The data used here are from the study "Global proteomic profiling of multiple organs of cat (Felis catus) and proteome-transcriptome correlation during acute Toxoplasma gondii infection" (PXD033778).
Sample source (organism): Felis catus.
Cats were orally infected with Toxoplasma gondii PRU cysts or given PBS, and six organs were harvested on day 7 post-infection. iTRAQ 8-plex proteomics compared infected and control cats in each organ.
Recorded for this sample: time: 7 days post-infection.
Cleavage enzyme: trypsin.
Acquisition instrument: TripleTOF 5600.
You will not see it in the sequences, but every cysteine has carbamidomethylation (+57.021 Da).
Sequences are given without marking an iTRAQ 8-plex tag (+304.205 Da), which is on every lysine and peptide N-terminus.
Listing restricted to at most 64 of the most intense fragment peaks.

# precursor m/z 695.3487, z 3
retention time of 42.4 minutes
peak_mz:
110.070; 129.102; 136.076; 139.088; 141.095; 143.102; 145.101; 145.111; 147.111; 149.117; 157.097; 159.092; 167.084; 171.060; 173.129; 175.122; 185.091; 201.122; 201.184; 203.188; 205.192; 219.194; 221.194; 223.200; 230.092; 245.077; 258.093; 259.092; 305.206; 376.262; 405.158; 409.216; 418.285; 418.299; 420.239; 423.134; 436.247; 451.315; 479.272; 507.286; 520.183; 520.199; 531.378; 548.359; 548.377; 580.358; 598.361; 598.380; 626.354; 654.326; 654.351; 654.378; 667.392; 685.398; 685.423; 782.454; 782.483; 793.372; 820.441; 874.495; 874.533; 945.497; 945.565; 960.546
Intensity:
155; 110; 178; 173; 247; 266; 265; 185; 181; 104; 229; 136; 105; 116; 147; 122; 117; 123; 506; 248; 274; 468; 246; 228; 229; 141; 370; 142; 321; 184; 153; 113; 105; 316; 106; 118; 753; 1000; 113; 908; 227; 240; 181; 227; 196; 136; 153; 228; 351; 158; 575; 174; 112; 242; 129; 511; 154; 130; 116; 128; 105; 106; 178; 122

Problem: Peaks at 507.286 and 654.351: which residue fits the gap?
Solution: Measured gap 147.065 versus residue mass 147.068: a match to phenylalanine (F).

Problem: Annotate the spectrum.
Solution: 405.158 internal-FPC | 436.247 b1 | 451.315 y1 | 507.286 b2 | 520.183 internal-PCFD | 598.380 y2 | 626.354 a3 | 654.351 b3 | 667.392 y3-H2O | 685.423 y3 | 782.454 y4

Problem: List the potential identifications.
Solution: {"MAFPCFDEPSFK": 0.99}

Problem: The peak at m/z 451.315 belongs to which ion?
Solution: m/z 451.315 corresponds to y1, i.e. the last residue (K), charge 1+.

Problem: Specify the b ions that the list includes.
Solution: b1, b2 and b3.